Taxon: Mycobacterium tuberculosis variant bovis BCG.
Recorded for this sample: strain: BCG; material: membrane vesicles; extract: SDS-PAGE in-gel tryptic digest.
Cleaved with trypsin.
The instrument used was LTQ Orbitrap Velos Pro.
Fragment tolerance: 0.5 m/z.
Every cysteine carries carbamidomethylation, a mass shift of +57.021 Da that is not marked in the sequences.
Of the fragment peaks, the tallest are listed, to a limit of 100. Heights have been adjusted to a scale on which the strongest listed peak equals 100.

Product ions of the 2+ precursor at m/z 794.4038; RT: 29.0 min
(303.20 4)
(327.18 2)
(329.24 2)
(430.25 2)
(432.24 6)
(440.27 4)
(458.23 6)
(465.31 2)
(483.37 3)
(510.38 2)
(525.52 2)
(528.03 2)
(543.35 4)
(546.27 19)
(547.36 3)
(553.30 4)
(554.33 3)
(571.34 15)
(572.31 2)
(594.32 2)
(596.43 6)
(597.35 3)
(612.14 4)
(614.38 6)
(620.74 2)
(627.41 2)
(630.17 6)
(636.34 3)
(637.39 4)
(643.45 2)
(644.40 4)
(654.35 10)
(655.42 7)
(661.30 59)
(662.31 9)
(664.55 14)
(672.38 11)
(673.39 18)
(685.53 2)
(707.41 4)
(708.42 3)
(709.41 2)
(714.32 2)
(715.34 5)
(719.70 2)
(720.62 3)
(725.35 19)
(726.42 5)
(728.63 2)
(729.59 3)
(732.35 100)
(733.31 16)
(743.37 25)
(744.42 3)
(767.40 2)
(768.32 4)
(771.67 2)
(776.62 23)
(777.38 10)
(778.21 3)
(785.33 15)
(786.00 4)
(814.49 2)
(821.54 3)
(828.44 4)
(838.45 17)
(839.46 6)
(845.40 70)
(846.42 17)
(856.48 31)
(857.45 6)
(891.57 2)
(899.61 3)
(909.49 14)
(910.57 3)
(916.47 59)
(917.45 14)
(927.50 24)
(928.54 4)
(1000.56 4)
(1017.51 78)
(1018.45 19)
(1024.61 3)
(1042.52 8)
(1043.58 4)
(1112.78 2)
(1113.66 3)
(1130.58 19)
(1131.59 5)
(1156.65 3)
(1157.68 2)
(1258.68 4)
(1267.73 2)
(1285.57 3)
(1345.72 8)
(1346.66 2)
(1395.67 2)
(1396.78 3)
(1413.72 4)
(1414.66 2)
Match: LESQLTALADNEQR (0.99)
Molecular formula: C65H110N20O26 | Error: +1.9 ppm | Explained intensity: 82% | Residues whose order the peaks leave open: L1-E2
Explained peaks: 303.20 y2, 432.24 y3, 546.27 y4, 661.30 y5, 732.35 y6, 845.40 y7, 916.47 y8, 1017.51 y9, 1130.58 y10, 1258.68 y11, 1345.72 y12, 673.39 y12^2, 458.23 b4, 571.34 b5, 672.38 b6, 743.37 b7, 856.48 b8, 927.50 b9, 1042.52 b10, 1156.65 b11, 1285.57 b12, 1413.72 b13, 714.32 y6-H2O, 1000.56 y9-NH3, 664.55 y12-H2O^2, 440.27 b4-H2O, 553.30 b5-H2O, 654.35 b6-H2O, 725.35 b7-H2O, 838.45 b8-H2O, 909.49 b9-H2O, 1024.61 b10-H2O, 1395.67 b13-H2O, 430.25 a4, 543.35 a5, 644.40 a6, 785.33 p-H2O^2, 547.36 y4 M+1, 572.31 b5 M+1, 662.31 y5 M+1, 733.31 y6 M+1, 744.42 b7 M+1, 846.42 y7 M+1, 857.45 b8 M+1, 917.45 y8 M+1, 928.54 b9 M+1, 1018.45 y9 M+1, 1043.58 b10 M+1, 1131.59 y10 M+1, 1157.68 b11 M+1, 1346.66 y12 M+1, 1414.66 b13 M+1